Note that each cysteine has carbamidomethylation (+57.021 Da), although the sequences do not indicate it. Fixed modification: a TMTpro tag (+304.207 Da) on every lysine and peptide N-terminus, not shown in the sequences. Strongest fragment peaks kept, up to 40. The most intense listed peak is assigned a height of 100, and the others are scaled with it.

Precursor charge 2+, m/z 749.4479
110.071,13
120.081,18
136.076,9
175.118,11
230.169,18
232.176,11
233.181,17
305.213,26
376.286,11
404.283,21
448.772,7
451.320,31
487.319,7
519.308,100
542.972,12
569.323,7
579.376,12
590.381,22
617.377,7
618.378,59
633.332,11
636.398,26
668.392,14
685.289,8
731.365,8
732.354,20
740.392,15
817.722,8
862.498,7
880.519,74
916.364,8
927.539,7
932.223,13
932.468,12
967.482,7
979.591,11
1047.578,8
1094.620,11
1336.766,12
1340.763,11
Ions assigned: 519.308: b2, 880.519: y6, 618.378: b3, 451.320: y1, 636.398: y4, 305.213: intact tag, 590.381: a3, 404.283: b1, 120.081: immonium F, 579.376: y3, 376.286: a1, 979.591: y7, 1094.620: y8, 1047.578: b8, 862.498: b5
First choice: VDVPFGGAK, probability 0.99
PTMs: only the fixed ones
Cleavages seen: 6 of 8
Cleavage: one end was not made by the enzyme

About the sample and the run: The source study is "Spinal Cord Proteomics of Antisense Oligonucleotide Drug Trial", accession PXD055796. Source species: Homo sapiens. Protease used: trypsin. For these measurements the instrument was Orbitrap Astral and fragmentation was done by HCD.